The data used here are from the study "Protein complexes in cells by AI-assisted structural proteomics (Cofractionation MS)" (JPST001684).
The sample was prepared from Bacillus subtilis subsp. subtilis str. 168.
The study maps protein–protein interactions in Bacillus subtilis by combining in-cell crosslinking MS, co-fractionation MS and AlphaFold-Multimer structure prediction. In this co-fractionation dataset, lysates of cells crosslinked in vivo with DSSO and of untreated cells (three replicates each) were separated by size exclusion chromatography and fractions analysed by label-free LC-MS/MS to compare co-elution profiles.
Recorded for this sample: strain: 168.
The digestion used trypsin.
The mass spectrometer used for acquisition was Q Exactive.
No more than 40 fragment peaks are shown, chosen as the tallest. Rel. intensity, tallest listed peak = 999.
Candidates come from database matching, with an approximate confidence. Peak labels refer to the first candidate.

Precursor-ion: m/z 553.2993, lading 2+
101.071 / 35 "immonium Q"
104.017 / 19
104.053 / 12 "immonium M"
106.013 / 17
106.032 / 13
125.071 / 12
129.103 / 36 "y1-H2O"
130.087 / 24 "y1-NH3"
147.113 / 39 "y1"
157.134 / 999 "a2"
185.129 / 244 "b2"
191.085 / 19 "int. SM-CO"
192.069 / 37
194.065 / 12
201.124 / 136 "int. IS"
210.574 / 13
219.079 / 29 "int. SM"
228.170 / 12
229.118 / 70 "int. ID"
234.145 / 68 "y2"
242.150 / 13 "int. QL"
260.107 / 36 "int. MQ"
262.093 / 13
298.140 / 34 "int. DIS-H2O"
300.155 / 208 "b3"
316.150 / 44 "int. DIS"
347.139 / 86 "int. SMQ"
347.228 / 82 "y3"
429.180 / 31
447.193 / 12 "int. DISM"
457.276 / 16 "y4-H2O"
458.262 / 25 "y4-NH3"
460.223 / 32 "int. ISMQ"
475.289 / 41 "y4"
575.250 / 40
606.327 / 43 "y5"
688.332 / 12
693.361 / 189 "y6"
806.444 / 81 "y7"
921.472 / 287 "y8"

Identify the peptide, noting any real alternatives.
AIDISMQLSK (secure)

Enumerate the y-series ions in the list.
y1, y2, y3, y4, y5, y6, y7 and y8.

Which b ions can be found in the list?
b2 and b3.

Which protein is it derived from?
Ribonucleoside-diphosphate reductase NrdEB subunit alpha (nrdEB, O31875), residues 184 to 193; the same sequence is also encoded elsewhere (other genes: 3).

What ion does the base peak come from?
m/z 157.134 is due to a2, that is, the first 2 residues (AI), charge 1+, minus CO.